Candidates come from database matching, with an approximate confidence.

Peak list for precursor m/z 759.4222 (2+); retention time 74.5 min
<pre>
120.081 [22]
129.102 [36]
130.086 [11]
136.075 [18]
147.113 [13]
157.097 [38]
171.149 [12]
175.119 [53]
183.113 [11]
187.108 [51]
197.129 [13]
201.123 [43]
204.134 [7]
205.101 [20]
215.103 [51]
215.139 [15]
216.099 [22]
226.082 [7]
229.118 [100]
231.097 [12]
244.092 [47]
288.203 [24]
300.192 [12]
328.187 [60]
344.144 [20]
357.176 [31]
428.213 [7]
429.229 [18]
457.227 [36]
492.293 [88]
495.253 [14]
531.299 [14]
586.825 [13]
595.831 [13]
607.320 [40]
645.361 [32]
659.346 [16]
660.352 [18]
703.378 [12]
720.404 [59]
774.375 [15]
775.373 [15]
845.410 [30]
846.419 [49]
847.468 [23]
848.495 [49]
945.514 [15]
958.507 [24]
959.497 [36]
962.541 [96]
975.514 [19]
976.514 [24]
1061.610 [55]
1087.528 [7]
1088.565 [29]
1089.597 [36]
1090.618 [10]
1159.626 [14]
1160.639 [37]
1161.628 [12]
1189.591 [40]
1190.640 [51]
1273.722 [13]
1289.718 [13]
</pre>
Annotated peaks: 175.119 (y_1) | 492.293 (y_4) | 607.320 (y_5) | 720.404 (y_6) | 848.495 (y_7) | 962.541 (y_8) | 1061.610 (y_9) | 595.831 (y_10++) | 1289.718 (y_11) | 645.361 (y_11++) | 229.118 (b_2) | 328.187 (b_3) | 457.227 (b_4) | 703.378 (y_6-NH3) | 945.514 (y_8-NH3) | 586.825 (y_10-H2O++) | 201.123 (a_2) | 300.192 (a_3) | 187.108 (int. DV-CO) | 215.103 (int. DV) | 344.144 (int. DVE) | 120.081 (immonium F)
Candidate peptides:
1) LDVEVNKLDGLFR (prob. 0.99)
Mods: none | Formula: C68H112N18O21 | Explained intensity: 51% | Backbone bonds with an ion: 9 of 12 | Protein: MIB/HERC2 domain-containing protein (DPMN_077952, A0A9D3YQA5) | Position in protein: 247-259 | Organism: Dreissena polymorpha | Stretches of unproven order: L1-D2, G10-F12

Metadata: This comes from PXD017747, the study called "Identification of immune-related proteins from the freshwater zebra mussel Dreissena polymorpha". Derived from Dreissena polymorpha. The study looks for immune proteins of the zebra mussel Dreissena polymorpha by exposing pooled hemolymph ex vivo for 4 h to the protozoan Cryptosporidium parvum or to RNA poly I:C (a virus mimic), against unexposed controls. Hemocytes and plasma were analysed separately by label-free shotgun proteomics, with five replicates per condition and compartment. Hemolymph centrifuged into hemocytes (Tri-reagent extraction) and plasma (acetone precipitation); short SDS-PAGE migration, single band, trypsin digestion; nanoLC C18 90 min gradient, Q Exactive HF data-dependent Top20, spectral counting. Digestion protease: trypsin. For these measurements the instrument was Q Exactive HF.